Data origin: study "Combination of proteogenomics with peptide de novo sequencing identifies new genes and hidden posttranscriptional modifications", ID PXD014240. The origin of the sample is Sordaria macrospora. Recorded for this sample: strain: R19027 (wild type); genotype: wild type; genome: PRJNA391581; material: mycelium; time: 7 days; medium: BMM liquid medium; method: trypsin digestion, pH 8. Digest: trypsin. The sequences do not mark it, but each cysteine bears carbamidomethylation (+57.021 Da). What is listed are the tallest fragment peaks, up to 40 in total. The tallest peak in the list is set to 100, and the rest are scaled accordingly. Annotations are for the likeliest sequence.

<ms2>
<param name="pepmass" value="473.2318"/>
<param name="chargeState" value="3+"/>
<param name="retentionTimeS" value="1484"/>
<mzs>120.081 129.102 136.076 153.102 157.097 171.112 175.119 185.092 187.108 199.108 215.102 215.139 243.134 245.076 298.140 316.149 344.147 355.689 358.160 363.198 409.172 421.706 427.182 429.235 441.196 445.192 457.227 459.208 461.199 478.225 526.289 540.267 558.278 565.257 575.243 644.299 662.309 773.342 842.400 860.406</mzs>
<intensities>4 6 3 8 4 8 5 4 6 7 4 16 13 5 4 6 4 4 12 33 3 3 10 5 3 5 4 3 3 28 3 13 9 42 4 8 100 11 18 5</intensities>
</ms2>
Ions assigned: {"y1 +R": 175.119, "y3 +ST": 363.198, "y4 +D": 478.225, "y5 +S": 565.257, "y6 +P": 662.309, "y8 +PT": 860.406, "b2 +IE": 243.134, "b3 +D": 358.160, "b4 +V": 457.227, "b5 +T": 558.278, "y4-NH3": 461.199, "y6-H2O": 644.299, "y8-H2O": 842.400, "y8-H2O²⁺": 421.706, "b5-H2O": 540.267, "a2": 215.139, "a4": 429.235, "internal PS-CO": 157.097, "internal TP-CO": 171.112, "internal PS": 185.092, "internal DV-CO": 187.108, "internal TP": 199.108, "internal DV": 215.102, "internal ED": 245.076, "internal DVT-H2O": 298.140, "internal DVT": 316.149, "internal EDV": 344.147, "internal EDVT": 445.192}
Peptide candidates:
1. IEDVTPTPSDSTR (confidence 99%)
Chemical formula: C58H96N16O25
Calculated mass: 1416.6733 Da
Precursor error: +0.2 ppm
Matched intensity: 86%
Bonds covered: 9 of 12
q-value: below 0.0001
Observed mass: 1416.674 Da